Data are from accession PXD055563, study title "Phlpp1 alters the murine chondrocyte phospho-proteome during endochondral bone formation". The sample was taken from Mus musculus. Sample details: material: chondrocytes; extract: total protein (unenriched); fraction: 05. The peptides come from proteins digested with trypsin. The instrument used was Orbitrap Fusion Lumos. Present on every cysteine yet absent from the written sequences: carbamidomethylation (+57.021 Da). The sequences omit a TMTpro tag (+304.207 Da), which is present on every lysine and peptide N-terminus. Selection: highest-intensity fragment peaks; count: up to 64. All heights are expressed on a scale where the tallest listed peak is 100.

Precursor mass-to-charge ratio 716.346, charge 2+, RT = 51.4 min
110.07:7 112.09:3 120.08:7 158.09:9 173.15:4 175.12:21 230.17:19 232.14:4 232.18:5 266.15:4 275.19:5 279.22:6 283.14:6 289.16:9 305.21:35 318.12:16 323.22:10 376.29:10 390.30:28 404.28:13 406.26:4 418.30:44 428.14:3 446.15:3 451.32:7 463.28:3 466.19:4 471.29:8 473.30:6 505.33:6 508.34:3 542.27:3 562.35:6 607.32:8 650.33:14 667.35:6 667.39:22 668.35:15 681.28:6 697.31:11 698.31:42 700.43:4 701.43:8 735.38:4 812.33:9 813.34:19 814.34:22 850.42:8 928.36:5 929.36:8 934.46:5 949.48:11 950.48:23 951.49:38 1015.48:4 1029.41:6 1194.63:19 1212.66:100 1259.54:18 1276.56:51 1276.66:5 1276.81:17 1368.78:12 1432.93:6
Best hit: VTN[+0.9840]DNTFCR
Probability correct: 0.90
Modified residues: deamidation on N3 | Intensity explained: 17% | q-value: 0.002 | From protein: CCN family member 2 (Ccn2, P29268) | Residues: 220-228 | Precursor neutral mass: 1430.677 Da | Residues the ladder does not order: N5-C8
Fragment assignments:
m/z 305.21: tag ion
m/z 175.12: y1
m/z 318.12: y2-NH3
m/z 404.28: b1
m/z 697.31: y5
m/z 376.29: a1
m/z 812.33: y6
m/z 158.09: y1-NH3
m/z 120.08: imm F
m/z 505.33: b2
m/z 735.38: b4
m/z 112.09: imm R-NH3